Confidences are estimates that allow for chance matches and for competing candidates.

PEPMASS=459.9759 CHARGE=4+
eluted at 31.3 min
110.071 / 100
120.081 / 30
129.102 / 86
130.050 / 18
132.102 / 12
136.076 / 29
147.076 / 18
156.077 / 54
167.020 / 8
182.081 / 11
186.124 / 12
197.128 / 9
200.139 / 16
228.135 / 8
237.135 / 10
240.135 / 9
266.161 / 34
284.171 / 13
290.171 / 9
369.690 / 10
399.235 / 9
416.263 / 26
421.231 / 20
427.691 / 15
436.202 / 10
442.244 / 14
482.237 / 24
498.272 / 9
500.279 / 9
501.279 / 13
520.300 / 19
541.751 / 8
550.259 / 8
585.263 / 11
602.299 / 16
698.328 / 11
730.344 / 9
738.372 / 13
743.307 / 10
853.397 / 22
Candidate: KSEHQFNIDSMVHKH
Estimated probability: 0.99
Molecular formula: C79H121N25O24S | Mass error: +0.4 ppm | Explained intensity: 55% | Taxon: Homo sapiens | Neutral mass: 1835.874 Da | Residues the ladder does not order: K1-H4, Q5-N7, S10-M11
Annotated peaks:
| m/z | ion |
|---|---|
| 110.071 | imm H |
| 156.077 | y1 |
| 266.161 | y2-18 |
| 120.081 | imm F |
| 482.237 | b4 |
| 853.397 | y7 |
| 421.231 | y3 |
| 520.300 | y4 |
| 200.139 | internal NI-28 |
| 427.691 | b7-17^2+ |
| 284.171 | y2 |
| 738.372 | y6 |
| 585.263 | b10-17^2+ |
| 237.135 | internal VH |
| 436.202 | b7^2+ |
| 369.690 | y6^2+ |
| 228.135 | internal NI |
| 541.751 | b9-17^2+ |
| 550.259 | b9^2+ |

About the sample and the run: The study covers Escherichia coli and Homo sapiens. Conditions of this sample: strain: A549; material: cells. These peptides were analyzed without prior protease digestion. Fragmentation: HCD; instrument: Orbitrap Exploris 480.